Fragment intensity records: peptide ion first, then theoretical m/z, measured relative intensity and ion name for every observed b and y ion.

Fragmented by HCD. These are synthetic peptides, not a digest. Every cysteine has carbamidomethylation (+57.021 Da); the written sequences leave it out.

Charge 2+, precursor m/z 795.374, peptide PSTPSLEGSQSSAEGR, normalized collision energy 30
175.119 | 10 <y1>
185.092 | 25 <b2>
232.140 | 15 <y2>
286.140 | 27 <b3>
361.183 | 5 <y3>
519.252 | 7 <y5>
604.281 | 4 <y12 2+>
606.284 | 11 <y6>
652.807 | 96 <y13 2+>
703.331 | 32 <y14 2+>
712.351 | 8 <b7>
734.343 | 8 <y7>
821.375 | 11 <y8>
878.396 | 69 <y9>
1007.439 | 48 <y10>
1120.523 | 22 <y11>
1207.555 | 18 <y12>
1304.608 | 100 <y13>
1405.655 | 8 <y14>
1492.687 | 10 <y15>

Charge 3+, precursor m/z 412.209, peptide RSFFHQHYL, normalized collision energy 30
132.102 | 29 <y1>
244.140 | 7 <b2>
295.165 | 19 <y2>
338.172 | 13 <b5 2+>
349.174 | 7 <y5 2+>
391.209 | 36 <b3>
402.201 | 49 <b6 2+>
432.224 | 8 <y3>
470.730 | 56 <b7 2+>
538.277 | 55 <b4>
552.262 | 6 <b8 2+>
560.283 | 4 <y4>
675.336 | 54 <b5>
697.342 | 6 <y5>
803.395 | 100 <b6>
940.454 | 3 <b7>

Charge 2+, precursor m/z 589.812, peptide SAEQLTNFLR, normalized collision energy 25
159.076 | 50 <b2>
175.119 | 21 <y1>
288.119 | 29 <b3>
288.203 | 16 <y2>
325.685 | 1 <y5 2+>
382.227 | 4 <y6 2+>
416.178 | 27 <b4>
435.271 | 18 <y3>
446.256 | 10 <y7 2+>
510.777 | 16 <y8 2+>
529.262 | 18 <b5>
546.296 | 3 <y9 2+>
549.314 | 35 <y4>
630.309 | 4 <b6>
650.362 | 100 <y5>
744.352 | 1 <b7>
763.446 | 59 <y6>
891.421 | 2 <b8>
891.505 | 35 <y7>
1004.505 | 2 <b9>
1020.547 | 15 <y8>
1091.584 | 1 <y9>

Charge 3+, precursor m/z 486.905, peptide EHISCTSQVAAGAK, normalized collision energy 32
147.113 | 23 <y1>
218.150 | 11 <y2>
267.109 | 41 <b2>
275.171 | 33 <y3>
346.208 | 50 <y4>
380.193 | 34 <b3>
417.246 | 100 <y5>
467.225 | 24 <b4>
516.314 | 100 <y6>
627.255 | 10 <b5>
644.373 | 44 <y7>
728.303 | 12 <b6>
731.405 | 23 <y8>
815.335 | 8 <b7>
943.394 | 19 <b8>

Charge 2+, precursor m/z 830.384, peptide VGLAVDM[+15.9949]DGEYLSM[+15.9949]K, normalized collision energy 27
147.113 | 18 <y1>
157.097 | 6 <b2>
270.181 | 62 <b3>
294.148 | 19 <y2>
341.218 | 100 <b4>
381.180 | 54 <y3>
440.287 | 19 <b5>
494.264 | 29 <y4>
657.328 | 23 <y5>
660.278 | 13 <y11 2+>
695.797 | 14 <y12 2+>
752.339 | 13 <y13 2+>
786.370 | 15 <y6>
843.392 | 30 <y7>
958.419 | 27 <y8>
1003.440 | 17 <b10>
1105.454 | 24 <y9>
1166.503 | 12 <b11>
1220.481 | 95 <y10>
1319.549 | 43 <y11>
1390.587 | 16 <y12>